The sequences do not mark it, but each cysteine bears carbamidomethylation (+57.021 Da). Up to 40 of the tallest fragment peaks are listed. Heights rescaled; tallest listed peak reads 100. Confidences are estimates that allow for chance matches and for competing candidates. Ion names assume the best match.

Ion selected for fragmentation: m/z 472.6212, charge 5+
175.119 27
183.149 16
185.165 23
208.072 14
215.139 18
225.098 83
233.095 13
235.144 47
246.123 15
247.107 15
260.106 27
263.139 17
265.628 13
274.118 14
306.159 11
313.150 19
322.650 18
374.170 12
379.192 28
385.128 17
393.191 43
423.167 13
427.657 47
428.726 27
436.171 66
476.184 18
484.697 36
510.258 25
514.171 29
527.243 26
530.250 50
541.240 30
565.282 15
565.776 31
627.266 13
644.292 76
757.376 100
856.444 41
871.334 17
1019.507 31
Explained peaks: {"175.12": "y1", "225.10": "b2", "235.14": "internal YV-CO", "260.11": "internal MQ", "263.14": "internal YV", "265.63": "y4++", "306.16": "y2", "322.65": "y5++", "379.19": "y6++", "385.13": "b3", "393.19": "y3", "423.17": "internal MQY", "427.66": "b7-NH3++", "428.73": "y7++", "436.17": "b7++", "476.18": "b8-NH3++", "484.70": "b8++", "510.26": "y8++", "514.17": "b4", "530.25": "y4", "541.24": "b9++", "565.28": "y9-H2O++", "565.78": "y9-NH3++", "627.27": "y5-NH3", "644.29": "y5", "757.38": "y6", "856.44": "y7", "871.33": "b7", "1019.51": "y8"}
Sequence: SHCEKDNPLMQYVLNHSMR [99%]
Mods: only the fixed ones; Mass error: +1.2 ppm; Share of listed intensity explained: 84%; Backbone bonds with an ion: 14 of 18

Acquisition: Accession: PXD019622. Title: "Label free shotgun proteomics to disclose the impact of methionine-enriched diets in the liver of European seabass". Sample origin: Dicentrarchus labrax. Conditions of this sample: material: liver; time: 85 days of feeding. Enzyme: trypsin. The spectra were recorded on Q Exactive.